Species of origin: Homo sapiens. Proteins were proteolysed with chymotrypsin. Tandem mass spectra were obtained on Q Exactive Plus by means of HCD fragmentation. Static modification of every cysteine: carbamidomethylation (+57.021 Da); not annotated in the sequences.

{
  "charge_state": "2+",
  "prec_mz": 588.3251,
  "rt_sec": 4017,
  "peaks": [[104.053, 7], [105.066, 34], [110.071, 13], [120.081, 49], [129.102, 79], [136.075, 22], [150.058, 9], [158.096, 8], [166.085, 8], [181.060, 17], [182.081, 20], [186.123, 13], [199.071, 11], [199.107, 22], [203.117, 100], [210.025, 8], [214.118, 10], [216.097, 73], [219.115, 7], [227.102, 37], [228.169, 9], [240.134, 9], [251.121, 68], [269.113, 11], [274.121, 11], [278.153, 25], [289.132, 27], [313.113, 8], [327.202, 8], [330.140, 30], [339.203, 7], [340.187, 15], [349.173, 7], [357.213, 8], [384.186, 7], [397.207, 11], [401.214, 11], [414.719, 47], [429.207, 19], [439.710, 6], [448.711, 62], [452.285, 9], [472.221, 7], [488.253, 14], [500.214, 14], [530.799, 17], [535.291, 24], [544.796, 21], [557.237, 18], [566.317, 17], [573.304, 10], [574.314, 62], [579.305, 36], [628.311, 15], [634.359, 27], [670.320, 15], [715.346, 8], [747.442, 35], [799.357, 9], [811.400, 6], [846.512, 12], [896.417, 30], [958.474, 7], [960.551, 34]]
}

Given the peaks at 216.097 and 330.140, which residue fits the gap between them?
gap=114.043; residue=asparagine (N); residue mass=114.043

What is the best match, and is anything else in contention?
SQNVIVGTVKM - confident

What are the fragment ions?
m/z 104.053: imm. M
m/z 150.058: y1
m/z 199.071: b2-NH3
m/z 216.097: b2
m/z 278.153: y2
m/z 313.113: b3-NH3
m/z 327.202: internal NVI
m/z 330.140: b3
m/z 357.213: internal VGTV
m/z 401.214: a4
m/z 429.207: b4
m/z 535.291: y5
m/z 634.359: y6
m/z 747.442: y7
m/z 846.512: y8
m/z 960.551: y9

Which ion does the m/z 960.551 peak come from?
For m/z 960.551, the assignment is y9: the last 9 residues (NVIVGTVKM), charge 1+.

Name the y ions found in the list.
y1, y2, y5, y6, y7, y8 and y9.

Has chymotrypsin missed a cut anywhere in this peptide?
No.